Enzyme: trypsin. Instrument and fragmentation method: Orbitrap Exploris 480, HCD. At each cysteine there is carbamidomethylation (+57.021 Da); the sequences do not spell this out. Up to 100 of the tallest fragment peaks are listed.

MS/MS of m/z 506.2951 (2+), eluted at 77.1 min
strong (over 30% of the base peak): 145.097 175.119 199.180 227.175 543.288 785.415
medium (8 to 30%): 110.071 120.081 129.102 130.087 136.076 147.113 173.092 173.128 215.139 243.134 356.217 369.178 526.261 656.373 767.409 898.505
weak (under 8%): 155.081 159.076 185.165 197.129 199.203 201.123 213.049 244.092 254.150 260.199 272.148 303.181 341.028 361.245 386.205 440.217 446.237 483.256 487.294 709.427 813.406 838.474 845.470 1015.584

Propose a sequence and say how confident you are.
IIEIPGVDR [almost certain]

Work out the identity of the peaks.
175.12 y1, 446.24 y4, 543.29 y5, 272.15 y5++, 656.37 y6, 785.42 y7, 898.51 y8, 227.18 b2, 356.22 b3, 526.26 y5-NH3, 767.41 y7-H2O, 199.18 a2, 155.08 PG internal, 215.14 IE-CO internal, 243.13 IE internal, 254.15 PGV internal, 369.18 PGVD internal

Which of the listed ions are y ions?
y1, y4, y5, y6, y7 and y8.

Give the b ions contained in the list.
b2 and b3.